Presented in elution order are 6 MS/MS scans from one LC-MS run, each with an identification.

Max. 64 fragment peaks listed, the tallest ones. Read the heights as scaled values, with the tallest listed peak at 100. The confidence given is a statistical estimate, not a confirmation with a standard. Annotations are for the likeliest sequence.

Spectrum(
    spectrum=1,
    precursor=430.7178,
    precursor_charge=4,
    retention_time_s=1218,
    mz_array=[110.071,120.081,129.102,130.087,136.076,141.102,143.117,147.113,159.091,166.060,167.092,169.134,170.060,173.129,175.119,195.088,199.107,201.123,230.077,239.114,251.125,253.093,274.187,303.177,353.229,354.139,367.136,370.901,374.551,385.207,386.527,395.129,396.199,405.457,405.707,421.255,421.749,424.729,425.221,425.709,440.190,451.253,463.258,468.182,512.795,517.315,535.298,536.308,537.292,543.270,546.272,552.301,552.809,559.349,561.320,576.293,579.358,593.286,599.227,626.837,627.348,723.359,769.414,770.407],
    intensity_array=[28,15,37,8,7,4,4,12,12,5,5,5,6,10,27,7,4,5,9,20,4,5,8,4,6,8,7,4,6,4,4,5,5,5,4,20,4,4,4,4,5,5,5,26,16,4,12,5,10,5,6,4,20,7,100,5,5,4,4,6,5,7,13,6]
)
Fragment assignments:
y1: 175.12
y2: 274.19
y3: 421.26
y4: 535.30
y6: 769.41
y6++: 385.21
y7++: 463.26
y8++: 512.80
y9++: 561.32
y9+++: 374.55
y10++: 626.84
y13++++: 405.46
b2: 239.11
b3: 354.14
b4: 468.18
b5: 599.23
b10++: 593.29
y9-NH3++: 552.81
a4: 440.19
DN internal: 230.08
HD internal: 253.09
PVR internal: 353.23
HDN internal: 367.14
imm. H: 110.07
imm. F: 120.08
y13++++ isotope: 405.71
Sequence: THDNMPVRPHNFVR
Posterior probability: 0.99
Molecular formula: C74H114N26O20S
Precursor error: -0.1 ppm

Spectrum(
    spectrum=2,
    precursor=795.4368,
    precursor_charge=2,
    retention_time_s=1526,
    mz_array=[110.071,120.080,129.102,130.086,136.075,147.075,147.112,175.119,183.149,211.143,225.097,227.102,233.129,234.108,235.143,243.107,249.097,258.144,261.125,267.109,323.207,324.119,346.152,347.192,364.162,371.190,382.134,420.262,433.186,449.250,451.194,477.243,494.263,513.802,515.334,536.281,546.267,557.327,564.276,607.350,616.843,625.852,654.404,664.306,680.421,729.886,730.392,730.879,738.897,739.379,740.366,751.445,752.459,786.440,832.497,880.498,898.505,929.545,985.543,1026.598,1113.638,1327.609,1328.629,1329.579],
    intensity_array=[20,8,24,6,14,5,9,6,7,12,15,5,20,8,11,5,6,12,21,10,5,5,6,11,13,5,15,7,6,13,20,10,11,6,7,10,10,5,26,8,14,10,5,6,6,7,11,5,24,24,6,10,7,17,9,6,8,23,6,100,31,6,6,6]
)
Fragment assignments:
y1: 147.11
y3: 347.19
y4: 494.26
y5: 607.35
y7: 832.50
y8: 929.55
y9: 1026.60
y9++: 513.80
y10: 1113.64
y10++: 557.33
y11++: 625.85
y13++: 738.90
b2: 211.14
b4: 477.24
b5: 564.28
y1-H2O: 129.10
y1-NH3: 130.09
y2-H2O: 258.14
y11-H2O++: 616.84
y13-H2O++: 729.89
y13-NH3++: 730.39
b5-H2O: 546.27
b7-H2O: 740.37
a2: 183.15
a4: 449.25
a5: 536.28
prec-H2O++: 786.44
HS internal: 225.10
PE internal: 227.10
EH-H2O internal: 249.10
EH internal: 267.11
PPK internal: 323.21
PEH-H2O internal: 346.15
PEH internal: 364.16
PPPK internal: 420.26
PEHS internal: 451.19
imm. H: 110.07
imm. F: 120.08
Sequence: IPEHSPPPKLFAEK
Posterior probability: 0.99
Molecular formula: C75H116N18O20
Precursor error: -1.4 ppm

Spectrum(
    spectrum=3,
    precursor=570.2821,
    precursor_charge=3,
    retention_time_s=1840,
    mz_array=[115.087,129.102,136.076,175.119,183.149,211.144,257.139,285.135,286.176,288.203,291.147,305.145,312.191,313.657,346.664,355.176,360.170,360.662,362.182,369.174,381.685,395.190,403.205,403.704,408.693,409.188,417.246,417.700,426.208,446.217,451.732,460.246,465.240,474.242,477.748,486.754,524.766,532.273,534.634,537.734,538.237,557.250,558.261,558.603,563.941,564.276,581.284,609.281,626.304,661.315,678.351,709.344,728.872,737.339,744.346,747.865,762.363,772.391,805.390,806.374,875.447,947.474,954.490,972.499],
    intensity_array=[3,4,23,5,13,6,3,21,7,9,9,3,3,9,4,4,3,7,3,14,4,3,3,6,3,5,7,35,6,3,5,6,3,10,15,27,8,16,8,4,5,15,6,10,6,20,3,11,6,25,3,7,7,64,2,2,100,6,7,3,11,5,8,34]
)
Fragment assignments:
y1: 175.12
y2: 288.20
y3: 417.25
y4: 532.27
y5: 661.32
y6: 762.36
y6++: 381.69
y7: 875.45
y8: 972.50
y8++: 486.75
b4: 446.22
b5: 609.28
b5++: 305.15
b6: 737.34
b6++: 369.17
b7++: 417.70
b8: 947.47
b8++: 474.24
b9++: 524.77
y6-H2O: 744.35
y8-H2O: 954.49
y8-H2O++: 477.75
b6-H2O++: 360.17
b6-NH3++: 360.66
b7-H2O++: 408.69
b7-NH3++: 409.19
b8-H2O++: 465.24
a5: 581.28
a6: 709.34
prec-H2O+++: 564.28
PL-CO internal: 183.15
PL internal: 211.14
PLT internal: 312.19
imm. Y: 136.08
Sequence: GTRMYQPLTEDEIR
Posterior probability: 0.99
Molecular formula: C72H117N21O25S
Precursor error: -0.3 ppm

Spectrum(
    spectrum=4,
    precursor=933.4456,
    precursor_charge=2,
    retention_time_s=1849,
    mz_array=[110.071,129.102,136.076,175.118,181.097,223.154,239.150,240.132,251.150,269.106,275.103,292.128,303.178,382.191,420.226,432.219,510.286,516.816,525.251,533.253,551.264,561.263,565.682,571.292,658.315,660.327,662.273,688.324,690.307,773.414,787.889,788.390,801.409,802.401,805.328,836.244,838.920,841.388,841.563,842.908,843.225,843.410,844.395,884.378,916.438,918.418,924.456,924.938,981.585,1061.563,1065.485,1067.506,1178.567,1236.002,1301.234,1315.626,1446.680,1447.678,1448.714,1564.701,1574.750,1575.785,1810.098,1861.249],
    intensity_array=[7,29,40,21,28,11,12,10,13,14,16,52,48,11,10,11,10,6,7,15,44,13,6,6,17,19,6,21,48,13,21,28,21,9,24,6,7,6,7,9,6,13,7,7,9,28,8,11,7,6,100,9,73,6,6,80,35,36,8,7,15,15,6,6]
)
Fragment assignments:
y1: 175.12
y2: 303.18
y3: 432.22
y4: 561.26
y5: 690.31
y6: 805.33
y7: 918.42
y8: 1065.49
y8++: 533.25
y9: 1178.57
y10: 1315.63
y10++: 658.32
y11: 1446.68
y12: 1574.75
y12++: 787.89
b2: 292.13
b3: 420.23
b4: 551.26
b5: 688.32
b6: 801.41
b8: 1061.56
y13-H2O++: 842.91
y13-NH3++: 843.41
b2-NH3: 275.10
a5: 660.33
a6: 773.41
prec-H2O++: 924.46
prec-NH3++: 924.94
HI-CO internal: 223.15
HI internal: 251.15
MH internal: 269.11
MHI internal: 382.19
KMHI internal: 510.29
imm. H: 110.07
imm. Y: 136.08
y12++ isotope: 788.39
y11 isotope: 1447.68
Sequence: YQKMHIFLDEEEQR
Posterior probability: 0.99
Molecular formula: C82H124N22O26S
Precursor error: -0.6 ppm

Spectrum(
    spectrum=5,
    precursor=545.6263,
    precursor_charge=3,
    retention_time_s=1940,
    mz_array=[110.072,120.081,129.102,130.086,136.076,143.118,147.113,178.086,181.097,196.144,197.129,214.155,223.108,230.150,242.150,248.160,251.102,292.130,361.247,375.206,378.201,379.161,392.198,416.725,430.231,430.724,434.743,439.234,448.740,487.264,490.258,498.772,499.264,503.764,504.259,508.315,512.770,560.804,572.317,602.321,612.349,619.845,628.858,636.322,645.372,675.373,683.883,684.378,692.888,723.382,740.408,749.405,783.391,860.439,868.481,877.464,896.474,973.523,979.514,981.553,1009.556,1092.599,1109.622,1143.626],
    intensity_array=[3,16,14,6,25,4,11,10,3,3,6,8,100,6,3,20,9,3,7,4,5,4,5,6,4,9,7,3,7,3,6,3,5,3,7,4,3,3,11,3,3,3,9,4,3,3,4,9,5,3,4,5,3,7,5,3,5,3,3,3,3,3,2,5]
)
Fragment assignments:
y1: 147.11
y2: 248.16
y3: 361.25
y4: 508.32
y5: 645.37
y8: 973.52
y8++: 487.26
y10: 1143.63
y10++: 572.32
y11++: 628.86
y12++: 692.89
b2: 251.10
b3: 379.16
y1-H2O: 129.10
y1-NH3: 130.09
y2-H2O: 230.15
y12-H2O++: 683.88
y12-NH3++: 684.38
a2: 223.11
QL-CO internal: 214.16
QL internal: 242.15
YQ internal: 292.13
HFLT internal: 499.26
imm. H: 110.07
imm. F: 120.08
imm. Y: 136.08
Sequence: SYQLGIGRDHFLTK
Posterior probability: 0.99
Molecular formula: C74H115N21O21
Precursor error: -0.3 ppm

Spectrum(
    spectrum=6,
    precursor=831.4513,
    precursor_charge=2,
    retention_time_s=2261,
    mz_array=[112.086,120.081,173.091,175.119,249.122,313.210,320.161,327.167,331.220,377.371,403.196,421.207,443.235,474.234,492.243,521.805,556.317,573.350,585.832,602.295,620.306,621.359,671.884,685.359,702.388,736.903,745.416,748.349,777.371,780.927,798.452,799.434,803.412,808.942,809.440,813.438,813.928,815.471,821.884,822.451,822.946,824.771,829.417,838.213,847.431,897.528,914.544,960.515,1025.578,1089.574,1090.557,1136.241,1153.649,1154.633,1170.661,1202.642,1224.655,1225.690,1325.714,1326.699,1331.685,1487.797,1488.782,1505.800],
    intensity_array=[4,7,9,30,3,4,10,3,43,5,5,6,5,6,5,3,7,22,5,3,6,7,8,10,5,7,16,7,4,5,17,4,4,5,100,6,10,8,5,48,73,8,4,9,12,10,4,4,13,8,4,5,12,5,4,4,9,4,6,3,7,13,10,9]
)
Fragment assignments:
y1: 175.12
y2: 331.22
y4: 573.35
y5: 702.39
y6: 815.47
y7: 914.54
y8++: 521.81
y9: 1170.66
y9++: 585.83
y10++: 621.36
y11++: 671.88
y12++: 745.42
y13++: 780.93
b2: 173.09
b3: 320.16
b4: 421.21
b5: 492.24
b6: 620.31
b7: 748.35
b8: 847.43
b9: 960.52
b10: 1089.57
b11: 1202.64
b12: 1331.69
b13: 1487.80
y2-H2O: 313.21
y3-NH3: 443.24
y4-NH3: 556.32
y5-NH3: 685.36
y6-NH3: 798.45
y7-NH3: 897.53
y8-NH3: 1025.58
y9-NH3: 1153.65
y10-NH3: 1224.66
y11-NH3: 1325.71
y12-NH3++: 736.90
b4-H2O: 403.20
b5-H2O: 474.23
b6-H2O: 602.30
b8-H2O: 829.42
prec-H2O++: 822.45
prec-NH3++: 822.95
FT internal: 249.12
imm. R-NH3: 112.09
imm. F: 120.08
Sequence: TAFTAQQVLELERR
Posterior probability: 0.99
Molecular formula: C72H120N22O23
Precursor error: -1.0 ppm

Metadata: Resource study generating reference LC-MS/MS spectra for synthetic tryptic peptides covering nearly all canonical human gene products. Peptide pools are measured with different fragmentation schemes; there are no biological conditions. Recorded for this sample: run type: standard. MS2 fragmentation method: HCD. Material: synthetic peptides.